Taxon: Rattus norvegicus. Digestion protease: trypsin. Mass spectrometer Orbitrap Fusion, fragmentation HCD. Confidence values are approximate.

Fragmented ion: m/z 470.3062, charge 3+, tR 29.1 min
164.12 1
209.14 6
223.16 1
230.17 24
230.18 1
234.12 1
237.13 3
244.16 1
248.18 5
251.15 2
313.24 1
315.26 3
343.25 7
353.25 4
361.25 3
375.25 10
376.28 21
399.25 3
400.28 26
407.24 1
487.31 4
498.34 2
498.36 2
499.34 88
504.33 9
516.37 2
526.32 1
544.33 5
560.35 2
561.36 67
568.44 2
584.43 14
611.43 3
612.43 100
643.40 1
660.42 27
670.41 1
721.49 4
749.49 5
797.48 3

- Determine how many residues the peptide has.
  It has 9 residues.

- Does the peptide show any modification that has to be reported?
  Yes, specifically a TMT 6/10/11-plex tag on the N-terminus and a TMT 6/10/11-plex tag on K9.

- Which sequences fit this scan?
  [+229.1629]-LGVLHVGQK[+229.1629] [almost certain, 99%]

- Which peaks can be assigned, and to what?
  612.43 → b4
499.34 → b3
561.36 → y3
660.42 → y4
400.28 → b2
230.17 → tag ion
376.28 → y1
584.43 → a4
375.25 → b5^2
504.33 → y2
343.25 → b1
209.14 → internal HV-CO
749.49 → b5
544.33 → y3-NH3
721.49 → a5
487.31 → y2-NH3
315.26 → a1
237.13 → internal HV
399.25 → y5^2
797.48 → y5
251.15 → internal LH
223.16 → internal LH-CO
407.24 → internal GVLH
244.16 → y2-NH3^2
643.40 → y4-NH3